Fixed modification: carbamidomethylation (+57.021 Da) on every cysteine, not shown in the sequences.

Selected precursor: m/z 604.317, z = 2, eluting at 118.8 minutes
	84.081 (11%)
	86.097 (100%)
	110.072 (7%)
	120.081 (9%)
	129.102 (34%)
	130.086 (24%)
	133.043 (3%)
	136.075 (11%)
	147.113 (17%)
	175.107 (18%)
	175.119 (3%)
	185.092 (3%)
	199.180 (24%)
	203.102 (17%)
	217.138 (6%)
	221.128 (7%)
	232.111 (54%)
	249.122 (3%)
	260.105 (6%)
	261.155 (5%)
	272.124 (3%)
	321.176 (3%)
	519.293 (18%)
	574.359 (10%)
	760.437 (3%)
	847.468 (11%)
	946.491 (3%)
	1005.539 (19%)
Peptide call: TTSASWASGIVK
How sure: 0.90
Formula: C53H86N14O18
Intensity explained: 62%
Cleavages seen: 5 of 11
Neutral mass: 1206.619 Da
Assigned peaks: 86.097 L/I immonium, 129.102 y1-H2O, 130.086 y1-NH3, 1005.539 y10, 175.107 a2, 147.113 y1, 203.102 b2, 847.468 y8, 84.081 K-NH3 immonium, 574.359 y6, 272.124 b3-H2O, 185.092 b2-H2O, 760.437 y7

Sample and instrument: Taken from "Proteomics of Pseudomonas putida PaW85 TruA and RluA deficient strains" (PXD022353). Organism(s): Pseudomonas putida KT2440. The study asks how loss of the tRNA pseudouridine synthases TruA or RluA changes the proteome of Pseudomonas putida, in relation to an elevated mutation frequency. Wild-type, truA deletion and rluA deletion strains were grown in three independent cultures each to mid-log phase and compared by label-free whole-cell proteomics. The protease here was trypsin. Instrument: LTQ Orbitrap XL.